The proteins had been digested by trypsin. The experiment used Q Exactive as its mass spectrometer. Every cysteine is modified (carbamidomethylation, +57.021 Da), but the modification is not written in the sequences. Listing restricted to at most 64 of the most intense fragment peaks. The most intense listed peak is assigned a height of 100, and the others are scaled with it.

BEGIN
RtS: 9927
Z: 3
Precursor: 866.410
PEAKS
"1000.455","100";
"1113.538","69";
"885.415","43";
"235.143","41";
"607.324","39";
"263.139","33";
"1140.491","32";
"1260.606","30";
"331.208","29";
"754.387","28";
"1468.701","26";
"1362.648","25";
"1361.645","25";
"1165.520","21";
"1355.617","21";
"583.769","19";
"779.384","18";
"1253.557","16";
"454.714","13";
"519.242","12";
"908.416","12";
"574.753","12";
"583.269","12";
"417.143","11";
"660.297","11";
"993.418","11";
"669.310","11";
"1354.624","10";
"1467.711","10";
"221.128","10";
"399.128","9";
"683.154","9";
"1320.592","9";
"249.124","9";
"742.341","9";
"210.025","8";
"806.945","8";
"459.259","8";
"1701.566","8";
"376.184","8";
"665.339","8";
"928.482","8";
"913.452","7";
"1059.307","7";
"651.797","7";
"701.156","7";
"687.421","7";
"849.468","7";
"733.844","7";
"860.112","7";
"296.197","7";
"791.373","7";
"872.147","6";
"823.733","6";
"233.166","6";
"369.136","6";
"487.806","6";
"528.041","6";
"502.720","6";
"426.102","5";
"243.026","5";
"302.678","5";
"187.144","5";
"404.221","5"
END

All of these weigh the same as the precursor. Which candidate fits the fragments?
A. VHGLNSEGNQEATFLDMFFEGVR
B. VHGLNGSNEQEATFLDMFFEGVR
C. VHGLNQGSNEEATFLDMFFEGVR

B; VHGLNGSNEQEATFLDMFFEGVR. Matching b and y ions: 13 for A, 15 for B and 11 for C.

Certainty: 0.99
Interpreted peaks:
* 1000.455 = y8
* 1113.538 = y9
* 885.415 = y7
* 607.324 = y5
* 1260.606 = y10
* 331.208 = y3
* 754.387 = y6
* 1362.648 = y11+i
* 1361.645 = y11
* 1165.520 = b11
* 779.384 = b8
* 454.714 = b9^2
* 908.416 = b9
* 574.753 = b11-NH3^2
* 583.269 = b11^2
* 660.297 = b13-H2O^2
* 669.310 = b13^2
* 221.128 = int(TF-CO)
* 1320.592 = b13-NH3
* 249.124 = int(TF)
* 376.184 = int(FLD)
* 665.339 = b7
* 733.844 = b14-H2O^2